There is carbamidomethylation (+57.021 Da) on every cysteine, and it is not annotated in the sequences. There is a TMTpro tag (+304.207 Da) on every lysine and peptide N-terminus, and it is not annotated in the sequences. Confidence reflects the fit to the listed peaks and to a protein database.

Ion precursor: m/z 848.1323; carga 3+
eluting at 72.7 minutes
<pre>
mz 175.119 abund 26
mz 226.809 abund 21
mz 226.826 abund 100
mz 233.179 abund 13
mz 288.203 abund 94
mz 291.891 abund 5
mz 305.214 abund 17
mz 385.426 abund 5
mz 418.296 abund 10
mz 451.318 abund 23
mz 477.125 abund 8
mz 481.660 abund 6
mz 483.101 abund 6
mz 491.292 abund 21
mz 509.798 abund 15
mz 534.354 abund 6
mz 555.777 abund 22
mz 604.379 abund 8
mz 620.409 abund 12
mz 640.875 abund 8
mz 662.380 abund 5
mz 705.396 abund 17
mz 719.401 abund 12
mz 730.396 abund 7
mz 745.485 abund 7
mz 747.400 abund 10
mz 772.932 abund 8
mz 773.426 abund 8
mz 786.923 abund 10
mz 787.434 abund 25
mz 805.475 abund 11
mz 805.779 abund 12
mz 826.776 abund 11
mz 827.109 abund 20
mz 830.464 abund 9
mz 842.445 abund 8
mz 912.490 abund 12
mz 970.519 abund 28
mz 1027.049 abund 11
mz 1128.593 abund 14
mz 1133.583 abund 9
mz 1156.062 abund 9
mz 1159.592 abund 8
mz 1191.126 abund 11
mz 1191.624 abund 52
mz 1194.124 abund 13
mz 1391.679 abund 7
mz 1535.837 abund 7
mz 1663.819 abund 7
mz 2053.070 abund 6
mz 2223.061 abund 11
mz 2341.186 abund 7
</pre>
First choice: WIDKEEYPQSAAIDLR 99%
PTMs: only the fixed ones
Formula: C103[13C]14H182N24[15N]4O34
Calculated mass: 2541.3724 Da
Mass error: +1.0 ppm
Explained intensity: 34%
Bonds covered: 9 of 15
Measured neutral mass: 2541.375 Da
Peak assignments:
- y1, 175.119
- y2, 288.203
- whole tag, 305.214
- b1, 491.292
- b2, 604.379
- b5++, 640.875
- b6++, 705.396
- b3, 719.401
- b7++, 786.923
- precursor-NH3+++, 842.445
- y13++, 912.490
- y9, 970.519
- y10, 1133.583
- y12, 1391.679

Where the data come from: For digestion, trypsin was used. Acquired on Orbitrap Fusion Lumos.